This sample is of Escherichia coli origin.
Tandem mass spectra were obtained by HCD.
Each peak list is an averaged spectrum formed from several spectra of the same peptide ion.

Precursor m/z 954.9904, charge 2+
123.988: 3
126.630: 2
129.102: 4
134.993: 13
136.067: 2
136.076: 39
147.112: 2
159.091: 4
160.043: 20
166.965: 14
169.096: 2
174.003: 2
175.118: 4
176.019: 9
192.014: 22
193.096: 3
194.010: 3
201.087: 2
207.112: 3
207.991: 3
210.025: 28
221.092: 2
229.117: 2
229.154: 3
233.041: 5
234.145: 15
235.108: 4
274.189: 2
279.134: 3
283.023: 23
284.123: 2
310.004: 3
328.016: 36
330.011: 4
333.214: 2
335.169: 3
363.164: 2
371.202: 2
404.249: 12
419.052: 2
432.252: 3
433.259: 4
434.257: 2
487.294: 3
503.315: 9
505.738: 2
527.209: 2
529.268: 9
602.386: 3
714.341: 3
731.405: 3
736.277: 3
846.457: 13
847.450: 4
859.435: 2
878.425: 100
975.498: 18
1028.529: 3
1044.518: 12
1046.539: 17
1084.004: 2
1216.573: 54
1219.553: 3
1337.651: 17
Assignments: y1 at 147.112, y2 at 234.145, y3 at 333.214, y4 at 404.249, y5 at 503.315, y6 at 602.386, y8 at 846.457, y9 at 975.498, y10 at 1046.539, y13 at 1337.651, y1-H2O at 129.102, y10-H2O at 1028.529, internal-AGYA at 363.164, imm Y at 136.076, y8 iso1 at 847.450
Candidate sequences:
1) C[Carbamidomethyl]IVAKAGYAEDEVVAVSK [0.99]
Theoretical neutral mass: 1907.9663 Da
Matched intensity: 27%
Protein match: Autonomous glycyl radical cofactor (grcA, P68066)
Location: 31-48
Organism: Escherichia coli
Order not shown by the fragments: C1-K5, A6-Y8, D11-E12